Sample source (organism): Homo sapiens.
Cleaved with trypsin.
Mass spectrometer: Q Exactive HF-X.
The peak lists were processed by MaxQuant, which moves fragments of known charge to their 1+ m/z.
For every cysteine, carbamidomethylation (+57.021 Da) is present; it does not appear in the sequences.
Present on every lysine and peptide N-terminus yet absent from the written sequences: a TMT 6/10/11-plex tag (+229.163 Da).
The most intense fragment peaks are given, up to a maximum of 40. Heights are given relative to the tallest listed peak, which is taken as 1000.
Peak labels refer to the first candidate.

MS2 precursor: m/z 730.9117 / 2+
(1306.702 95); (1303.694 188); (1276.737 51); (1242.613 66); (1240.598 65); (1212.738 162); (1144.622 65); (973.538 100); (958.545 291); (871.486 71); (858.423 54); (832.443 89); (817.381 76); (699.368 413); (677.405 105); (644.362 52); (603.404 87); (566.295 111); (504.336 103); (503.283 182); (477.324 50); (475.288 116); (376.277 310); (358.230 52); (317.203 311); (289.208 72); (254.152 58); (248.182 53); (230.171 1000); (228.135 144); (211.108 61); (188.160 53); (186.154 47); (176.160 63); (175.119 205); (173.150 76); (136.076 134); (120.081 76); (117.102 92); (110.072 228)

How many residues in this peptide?
Length: 8 residues.

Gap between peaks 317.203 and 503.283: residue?
They sit 186.080 apart, and that matches tryptophan (W) (residue mass 186.079).

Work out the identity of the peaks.
376.28 [y1], 504.34 [y2], 603.40 [y3], 958.55 [y6], 1144.62 [y7], 317.20 [b1], 503.28 [b2], 858.42 [b5], 289.21 [a1], 475.29 [a2], 230.17 [whole tag]

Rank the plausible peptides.
#1 SWPEEVQK	99%

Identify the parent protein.
NADP-dependent malic enzyme (ME1, P48163), residues 558 to 565.